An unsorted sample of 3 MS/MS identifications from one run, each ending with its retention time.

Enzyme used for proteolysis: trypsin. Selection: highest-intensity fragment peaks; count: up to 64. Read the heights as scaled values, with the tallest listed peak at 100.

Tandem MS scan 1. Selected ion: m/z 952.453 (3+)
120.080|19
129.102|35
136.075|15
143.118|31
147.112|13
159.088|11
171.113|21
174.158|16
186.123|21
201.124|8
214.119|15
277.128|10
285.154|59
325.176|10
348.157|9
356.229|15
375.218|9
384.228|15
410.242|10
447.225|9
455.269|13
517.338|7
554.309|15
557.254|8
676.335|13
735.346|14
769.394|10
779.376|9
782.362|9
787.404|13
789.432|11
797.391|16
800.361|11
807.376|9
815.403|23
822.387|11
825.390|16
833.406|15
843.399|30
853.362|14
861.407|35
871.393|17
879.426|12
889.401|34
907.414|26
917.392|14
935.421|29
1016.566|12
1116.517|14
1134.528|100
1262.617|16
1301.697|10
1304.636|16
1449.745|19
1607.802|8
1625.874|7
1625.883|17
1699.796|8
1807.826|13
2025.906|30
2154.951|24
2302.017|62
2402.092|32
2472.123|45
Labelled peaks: y1 at 147.112 | y3 at 375.218 | y7 at 735.346 | y8 at 822.387 | y11 at 1134.528 | y12 at 1262.617 | y14^2 at 782.362 | y16 at 1807.826 | y18 at 2025.906 | y19 at 2154.951 | y20 at 2302.017 | y22 at 2472.123 | b2 at 171.113 | b3 at 285.154 | b4 at 384.228 | b5 at 455.269 | b15^2 at 861.407 | y1-H2O at 129.102 | y11-H2O at 1116.517 | a2 at 143.118 | a4 at 356.229 | int NV-CO at 186.123 | int NV at 214.119 | int FEA at 348.157 | int AVFE at 447.225 | Imm-F at 120.080
Leading candidate: GINVAVFEAFDEDWKPNTSGTSDVEK (99%)
RT (min): 60.2

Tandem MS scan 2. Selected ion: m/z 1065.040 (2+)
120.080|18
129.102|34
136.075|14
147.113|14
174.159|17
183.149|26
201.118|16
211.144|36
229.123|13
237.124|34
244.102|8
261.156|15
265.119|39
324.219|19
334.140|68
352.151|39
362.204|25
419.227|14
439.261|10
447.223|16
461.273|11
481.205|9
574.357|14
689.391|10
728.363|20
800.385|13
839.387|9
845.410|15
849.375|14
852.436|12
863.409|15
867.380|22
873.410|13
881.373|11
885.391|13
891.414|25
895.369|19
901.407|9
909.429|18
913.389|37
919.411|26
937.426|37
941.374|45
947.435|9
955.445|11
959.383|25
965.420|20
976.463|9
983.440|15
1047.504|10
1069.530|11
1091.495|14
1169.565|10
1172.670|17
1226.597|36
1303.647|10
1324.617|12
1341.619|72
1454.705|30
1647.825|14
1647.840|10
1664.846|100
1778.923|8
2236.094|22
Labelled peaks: y1 at 147.113 | y2 at 261.156 | y3 at 362.204 | y4 at 461.273 | y5 at 574.357 | y6 at 689.391 | y10 at 1169.565 | y11 at 1226.597 | y12 at 1341.619 | y13 at 1454.705 | y15 at 1664.846 | b2 at 265.119 | b3 at 352.151 | y1-H2O at 129.102 | y15-NH3 at 1647.825 | b3-H2O at 334.140 | b4-H2O at 447.223 | a2 at 237.124 | int LP-CO at 183.149 | int LP at 211.144 | Imm-Y at 136.075
Leading candidate: TYSLPLLN(deam)GTESYDLVTNK (99%)
RT (min): 60.2

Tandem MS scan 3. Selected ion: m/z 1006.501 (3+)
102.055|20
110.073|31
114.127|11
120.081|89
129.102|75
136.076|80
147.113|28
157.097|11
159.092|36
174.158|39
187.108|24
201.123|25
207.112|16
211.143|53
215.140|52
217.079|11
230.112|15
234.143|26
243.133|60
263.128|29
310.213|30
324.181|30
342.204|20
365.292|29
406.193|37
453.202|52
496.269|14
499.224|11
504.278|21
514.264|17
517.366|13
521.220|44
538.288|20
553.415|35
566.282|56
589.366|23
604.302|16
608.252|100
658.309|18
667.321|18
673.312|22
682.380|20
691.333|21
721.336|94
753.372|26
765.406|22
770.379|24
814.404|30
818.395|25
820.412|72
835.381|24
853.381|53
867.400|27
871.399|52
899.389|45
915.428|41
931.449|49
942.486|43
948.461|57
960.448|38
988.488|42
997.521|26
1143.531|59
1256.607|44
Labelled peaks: y1 at 147.113 | y2 at 234.143 | y4 at 406.193 | y5 at 521.220 | y6 at 608.252 | y7 at 721.336 | y8 at 820.412 | y9 at 948.461 | b2 at 243.133 | b3 at 342.204 | b5 at 604.302 | b6 at 691.333 | b10 at 1143.531 | b11 at 1256.607 | y1-H2O at 129.102 | y9-NH3 at 931.449 | b6-H2O at 673.312 | b7-H2O at 770.379 | a1 at 102.055 | a2 at 215.140 | int LS at 201.123 | int IP at 211.143 | int PLV at 310.213 | int PPEE at 453.202 | int PPEEI at 566.282 | Imm-F at 120.081 | Imm-Y at 136.076
Leading candidate: EIVFDSPPEEIPLVYNNLQVLSN(deam)GDSK (98%)
RT (min): 80.2